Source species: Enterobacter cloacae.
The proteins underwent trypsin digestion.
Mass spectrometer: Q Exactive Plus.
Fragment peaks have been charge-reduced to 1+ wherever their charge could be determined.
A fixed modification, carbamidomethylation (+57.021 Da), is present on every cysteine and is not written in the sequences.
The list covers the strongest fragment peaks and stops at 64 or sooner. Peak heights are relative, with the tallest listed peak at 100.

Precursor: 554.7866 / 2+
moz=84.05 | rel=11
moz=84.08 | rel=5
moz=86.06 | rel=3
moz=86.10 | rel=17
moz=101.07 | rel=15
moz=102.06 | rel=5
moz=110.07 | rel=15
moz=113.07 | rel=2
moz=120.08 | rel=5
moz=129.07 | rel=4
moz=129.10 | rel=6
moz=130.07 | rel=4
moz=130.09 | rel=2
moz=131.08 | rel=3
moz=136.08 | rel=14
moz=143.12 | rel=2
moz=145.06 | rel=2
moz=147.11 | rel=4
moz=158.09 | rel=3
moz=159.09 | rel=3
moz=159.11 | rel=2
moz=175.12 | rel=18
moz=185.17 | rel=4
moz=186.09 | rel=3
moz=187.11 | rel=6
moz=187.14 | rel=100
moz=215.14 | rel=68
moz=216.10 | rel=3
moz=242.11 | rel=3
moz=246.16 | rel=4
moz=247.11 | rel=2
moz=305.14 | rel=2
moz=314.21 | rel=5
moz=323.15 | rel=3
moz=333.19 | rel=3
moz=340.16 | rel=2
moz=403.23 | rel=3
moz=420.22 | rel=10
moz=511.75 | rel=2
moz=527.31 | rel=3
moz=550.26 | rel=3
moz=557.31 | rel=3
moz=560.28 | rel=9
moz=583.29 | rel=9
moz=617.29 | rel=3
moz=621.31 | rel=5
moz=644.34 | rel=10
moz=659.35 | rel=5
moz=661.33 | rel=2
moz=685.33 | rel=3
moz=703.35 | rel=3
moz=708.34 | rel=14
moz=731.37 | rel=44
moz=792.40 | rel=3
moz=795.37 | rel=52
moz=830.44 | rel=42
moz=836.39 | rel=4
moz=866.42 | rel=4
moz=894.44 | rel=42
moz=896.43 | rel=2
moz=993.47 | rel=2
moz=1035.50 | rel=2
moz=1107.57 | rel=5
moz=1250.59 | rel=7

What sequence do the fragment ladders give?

Precursor at m/z 554.7866 and 2+, hence neutral mass 1107.559 Da.

y ladder from the C-terminus, baseline water + proton = 19.018:
y1 175.12: +156.10 = R
y3 403.23: +228.11 = possibly D + L/I, or E + V, or M + P
y4 550.26: +147.03 = M(+15.99)
y5 621.31: +71.05 = A
y6 708.34: +87.03 = S
y7 795.37: +87.03 = S
y8 894.44: +99.07 = V
What remains between the final y ion and the whole peptide (MH+)? 214.13 = possibly L/I + T

b series read N-terminus first; origin at a proton (1.007):
b2 215.14: +214.13 = possibly L/I + T
b3 314.21: +99.07 = V

So far the sequence reads {214.13}VSSAM[Oxidation]{228.11}R, with masses in place of the unread parts.

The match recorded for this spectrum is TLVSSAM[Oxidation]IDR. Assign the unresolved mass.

TL weighs 214.132, for the gap of 214.13.
ID weighs 228.111, for the gap of 228.11.
Whole peptide: calculated 1107.559 Da, measured 1107.559.

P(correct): 99%
Fragment matches:
- a2, 187.14
- b2, 215.14
- y7, 795.37
- y7-CH4SO, 731.37
- y8-CH4SO, 830.44
- y8, 894.44
- y1, 175.12
- imm L/I, 86.10
- y6, 708.34
- y6-CH4SO, 644.34
- internal VS, 187.11
- b3, 314.21
- y5, 621.31
- y1-NH3, 158.09
- y4, 550.26
- y5-CH4SO, 557.31
- y3, 403.23
- internal VS-CO, 159.11